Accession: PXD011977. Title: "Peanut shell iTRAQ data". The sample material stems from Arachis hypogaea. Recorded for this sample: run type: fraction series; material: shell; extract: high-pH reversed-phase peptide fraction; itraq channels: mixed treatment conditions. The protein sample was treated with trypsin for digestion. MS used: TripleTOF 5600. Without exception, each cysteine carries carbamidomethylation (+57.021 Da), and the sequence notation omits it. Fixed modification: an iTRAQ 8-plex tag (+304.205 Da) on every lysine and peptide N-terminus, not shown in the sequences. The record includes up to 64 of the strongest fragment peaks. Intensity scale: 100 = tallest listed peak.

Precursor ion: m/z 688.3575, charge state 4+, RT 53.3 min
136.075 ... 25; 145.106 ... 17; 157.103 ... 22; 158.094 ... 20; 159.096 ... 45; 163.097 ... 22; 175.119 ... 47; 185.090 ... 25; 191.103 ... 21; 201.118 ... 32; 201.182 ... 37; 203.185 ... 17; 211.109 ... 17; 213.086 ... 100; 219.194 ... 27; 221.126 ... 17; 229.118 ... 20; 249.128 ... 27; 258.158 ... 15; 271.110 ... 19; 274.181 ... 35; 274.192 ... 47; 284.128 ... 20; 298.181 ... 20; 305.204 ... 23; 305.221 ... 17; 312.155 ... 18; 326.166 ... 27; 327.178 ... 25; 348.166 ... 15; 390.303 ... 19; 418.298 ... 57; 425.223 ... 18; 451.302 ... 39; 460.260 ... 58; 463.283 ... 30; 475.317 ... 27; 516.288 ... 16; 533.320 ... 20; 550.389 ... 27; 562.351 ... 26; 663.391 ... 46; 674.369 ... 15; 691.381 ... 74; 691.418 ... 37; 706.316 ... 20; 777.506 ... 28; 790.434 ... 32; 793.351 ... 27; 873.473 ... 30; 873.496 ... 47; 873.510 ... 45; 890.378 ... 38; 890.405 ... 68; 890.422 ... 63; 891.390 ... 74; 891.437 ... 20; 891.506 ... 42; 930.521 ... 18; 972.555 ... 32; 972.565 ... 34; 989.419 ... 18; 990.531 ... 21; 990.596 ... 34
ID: IGSEVTVVEFAPDIVPSMDGEVR
Probability: 99%
Elemental formula: C114[13C]7H196N29[15N]O40S
Calculated monoisotopic mass: 2749.4151 Da
Bonds covered: 12 of 22
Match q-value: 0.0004
Measured neutral mass: 2749.401 Da
Explained peaks: [(158.094, "y1-NH3"), (175.119, "y1"), (274.192, "y2"), (390.303, "a1"), (418.298, "b1"), (460.260, "y4"), (475.317, "b2"), (562.351, "b3"), (691.381, "b4"), (706.316, "y6"), (793.351, "y7"), (873.496, "b6-H2O"), (890.405, "y8"), (891.506, "b6"), (972.565, "b7-H2O"), (990.596, "b7")]